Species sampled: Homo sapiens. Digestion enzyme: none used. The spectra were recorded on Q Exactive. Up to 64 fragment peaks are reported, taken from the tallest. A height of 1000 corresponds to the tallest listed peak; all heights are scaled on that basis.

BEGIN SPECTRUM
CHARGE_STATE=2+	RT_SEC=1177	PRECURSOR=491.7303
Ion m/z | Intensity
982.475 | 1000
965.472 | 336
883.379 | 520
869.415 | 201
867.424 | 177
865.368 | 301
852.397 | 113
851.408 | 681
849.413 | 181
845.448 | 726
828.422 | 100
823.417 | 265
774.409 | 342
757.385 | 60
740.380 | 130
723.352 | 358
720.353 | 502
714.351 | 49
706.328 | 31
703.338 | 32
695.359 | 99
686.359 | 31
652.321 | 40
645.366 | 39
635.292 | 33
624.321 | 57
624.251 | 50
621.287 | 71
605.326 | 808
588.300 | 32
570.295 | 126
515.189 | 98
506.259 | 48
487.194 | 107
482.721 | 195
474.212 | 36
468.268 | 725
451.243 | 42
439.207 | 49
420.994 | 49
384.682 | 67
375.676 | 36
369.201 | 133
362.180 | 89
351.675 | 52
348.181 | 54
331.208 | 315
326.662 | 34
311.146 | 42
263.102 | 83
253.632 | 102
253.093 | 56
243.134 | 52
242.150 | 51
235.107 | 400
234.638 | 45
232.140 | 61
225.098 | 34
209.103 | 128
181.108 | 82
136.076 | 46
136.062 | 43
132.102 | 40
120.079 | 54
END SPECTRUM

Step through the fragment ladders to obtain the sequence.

Neutral precursor mass: 981.446 Da, from m/z 491.7303 at charge 2+.

y series (read from the C-terminus; start 19.018, water plus a proton):
y(n) 331.208: +312.190 = a gap consistent with R + R
y(n) 468.268: +137.060 = H
y(n) 605.326: +137.058 = H
y(n) 720.353: +115.027 = D
y(n) 867.424: +147.071 = F
From the last y ion up to MH+: 115.03 = D

b ions: N-terminus first, starting mass one proton (1.007):
b2 263.102: +262.095 = possibly D + F, or M + M (order not shown)
b4 515.189: +252.087 = possibly D + H (order not shown)
b(n) 865.368: +350.179 = a gap (residues unknown)
Final b -> MH+ less water: 99.07 = V

From b 865.368, y 331.208 and the neutral mass: 213.12 = possibly G + R, or N + V (order not shown)

The steps fix DFDHH[213.12 Da]V, where a mass stands for residues that they leave open.

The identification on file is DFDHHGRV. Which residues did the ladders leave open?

GR accounts for the 213.12 gap (calc. 213.123).
Calculated mass 981.442 Da; observed 981.446 Da.

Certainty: confident
Fragment matches:
imm(F)	120.079
y4^2	234.638
a2	235.107
b2	263.102
y3	331.208
y6-H2O^2	351.675
y4-NH3	451.243
y4	468.268
parent-H2O^2	482.721
a4	487.194
b4	515.189
y5-NH3	588.300
y5	605.326
y6	720.353
y7-H2O	849.413
b7	865.368
y7	867.424